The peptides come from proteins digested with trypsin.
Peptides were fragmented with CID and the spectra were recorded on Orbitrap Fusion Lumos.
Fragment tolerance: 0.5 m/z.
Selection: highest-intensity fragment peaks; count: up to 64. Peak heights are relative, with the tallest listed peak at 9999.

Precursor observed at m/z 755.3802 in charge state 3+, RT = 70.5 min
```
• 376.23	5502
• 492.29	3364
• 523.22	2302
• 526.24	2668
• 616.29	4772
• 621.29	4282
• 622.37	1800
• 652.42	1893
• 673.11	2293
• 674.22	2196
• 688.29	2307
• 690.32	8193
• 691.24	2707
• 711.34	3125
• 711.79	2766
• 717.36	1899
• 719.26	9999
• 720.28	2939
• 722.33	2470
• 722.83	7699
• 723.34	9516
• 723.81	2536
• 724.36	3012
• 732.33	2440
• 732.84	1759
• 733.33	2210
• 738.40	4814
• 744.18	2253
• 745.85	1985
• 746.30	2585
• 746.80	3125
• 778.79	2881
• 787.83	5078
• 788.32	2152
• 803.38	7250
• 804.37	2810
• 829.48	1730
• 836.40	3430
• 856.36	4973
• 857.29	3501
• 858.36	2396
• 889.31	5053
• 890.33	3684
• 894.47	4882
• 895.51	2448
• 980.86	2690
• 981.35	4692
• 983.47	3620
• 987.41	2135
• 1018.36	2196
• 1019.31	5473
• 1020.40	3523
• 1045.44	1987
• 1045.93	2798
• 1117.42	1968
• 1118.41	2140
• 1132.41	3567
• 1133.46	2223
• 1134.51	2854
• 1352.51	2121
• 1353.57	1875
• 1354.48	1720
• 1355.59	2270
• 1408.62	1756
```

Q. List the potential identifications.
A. [TMT6plex]-FTPDIPTMLYHGTQEER
Conf.: 0.99

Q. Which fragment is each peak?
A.
690.32: b4
691.24: b4 isotope
719.26: y6
720.28: y6 isotope
722.33: y12-H2O²⁺
778.79: y13-H2O²⁺
787.83: y13²⁺
803.38: b5
804.37: b5 isotope
856.36: y7
857.29: y7 isotope
981.35: b15²⁺
983.47: b7-H2O
1019.31: y8
1020.40: y8 isotope
1045.93: b16²⁺
1132.41: y9
1133.46: y9 isotope
1408.62: b10

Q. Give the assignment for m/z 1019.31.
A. You are looking at y8 at m/z 1019.31, which corresponds to the last 8 residues (YHGTQEER), charge 1+.